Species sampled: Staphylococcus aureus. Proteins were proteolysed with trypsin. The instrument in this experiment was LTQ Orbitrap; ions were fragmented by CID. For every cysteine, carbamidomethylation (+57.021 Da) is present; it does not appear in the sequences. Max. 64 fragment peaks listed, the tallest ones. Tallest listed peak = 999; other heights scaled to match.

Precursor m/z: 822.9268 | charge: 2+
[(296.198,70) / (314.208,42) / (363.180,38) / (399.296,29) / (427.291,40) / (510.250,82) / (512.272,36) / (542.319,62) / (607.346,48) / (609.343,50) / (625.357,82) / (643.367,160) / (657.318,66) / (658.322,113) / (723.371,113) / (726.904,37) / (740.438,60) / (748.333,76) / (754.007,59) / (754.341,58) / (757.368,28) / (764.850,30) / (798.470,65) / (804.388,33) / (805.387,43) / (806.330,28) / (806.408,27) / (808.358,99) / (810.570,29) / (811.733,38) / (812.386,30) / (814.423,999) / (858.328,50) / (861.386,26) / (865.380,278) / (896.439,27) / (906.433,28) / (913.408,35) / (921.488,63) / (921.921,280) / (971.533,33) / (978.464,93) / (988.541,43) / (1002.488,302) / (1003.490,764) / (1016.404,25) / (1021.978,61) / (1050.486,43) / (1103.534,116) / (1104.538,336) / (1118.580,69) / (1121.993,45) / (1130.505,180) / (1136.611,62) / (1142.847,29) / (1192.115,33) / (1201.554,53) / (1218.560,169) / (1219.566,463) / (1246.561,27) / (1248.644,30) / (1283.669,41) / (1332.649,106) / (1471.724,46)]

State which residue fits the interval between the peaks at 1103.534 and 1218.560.
Delta = 115.026; match: aspartate (D) (residue mass 115.027).

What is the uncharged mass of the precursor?
Using (m/z − 1.00728) × 2, the mass is 1643.839 Da.

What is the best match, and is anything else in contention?
LSLLDTPTFFFGMR
Posterior probability: 0.99

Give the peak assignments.
y3 (363.180), y4 (510.250), y5 (657.318), y6 (804.388), y8 (1002.488), y9 (1103.534), y10 (1218.560), b3 (314.208), b4 (427.291), b5 (542.319), b6 (643.367), b9 (988.541), b3-H2O (296.198), b6-H2O (625.357), a4 (399.296)